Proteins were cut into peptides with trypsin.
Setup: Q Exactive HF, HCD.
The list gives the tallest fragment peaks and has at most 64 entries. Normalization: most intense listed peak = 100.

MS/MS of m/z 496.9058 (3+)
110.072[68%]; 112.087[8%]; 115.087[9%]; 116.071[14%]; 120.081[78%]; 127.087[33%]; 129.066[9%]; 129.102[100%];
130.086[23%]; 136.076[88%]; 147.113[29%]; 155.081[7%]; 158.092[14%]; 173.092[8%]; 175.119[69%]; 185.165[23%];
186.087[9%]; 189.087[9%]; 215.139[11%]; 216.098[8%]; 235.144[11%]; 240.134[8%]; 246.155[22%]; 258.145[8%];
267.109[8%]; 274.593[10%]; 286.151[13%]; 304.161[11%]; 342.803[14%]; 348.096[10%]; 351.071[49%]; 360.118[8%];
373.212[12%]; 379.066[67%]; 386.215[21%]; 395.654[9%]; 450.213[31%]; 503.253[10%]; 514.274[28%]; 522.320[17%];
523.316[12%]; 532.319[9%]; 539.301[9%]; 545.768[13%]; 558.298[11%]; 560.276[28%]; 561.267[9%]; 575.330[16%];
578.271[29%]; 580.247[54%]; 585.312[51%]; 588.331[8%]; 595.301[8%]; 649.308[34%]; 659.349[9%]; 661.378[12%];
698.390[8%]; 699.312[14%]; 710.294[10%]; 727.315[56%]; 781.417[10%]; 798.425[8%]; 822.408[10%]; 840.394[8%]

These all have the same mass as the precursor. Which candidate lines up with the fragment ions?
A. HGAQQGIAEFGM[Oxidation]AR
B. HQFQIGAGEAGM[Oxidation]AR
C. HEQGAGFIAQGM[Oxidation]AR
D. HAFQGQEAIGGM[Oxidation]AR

Selected: C, HEQGAGFIAQGM[Oxidation]AR.

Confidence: high
Explained peaks: 175.119 y1, 246.155 y2, 450.213 y4, 578.271 y5, 649.308 y6, 267.109 b2, 580.247 b6, 727.315 b7, 840.394 b8, 158.092 y1-17, 386.215 y4-64, 514.274 y5-64, 585.312 y6-64, 698.390 y7-64, 710.294 b7-17, 186.087 internal GAG, 110.072 H immonium, 112.087 R-17 immonium, 120.081 F immonium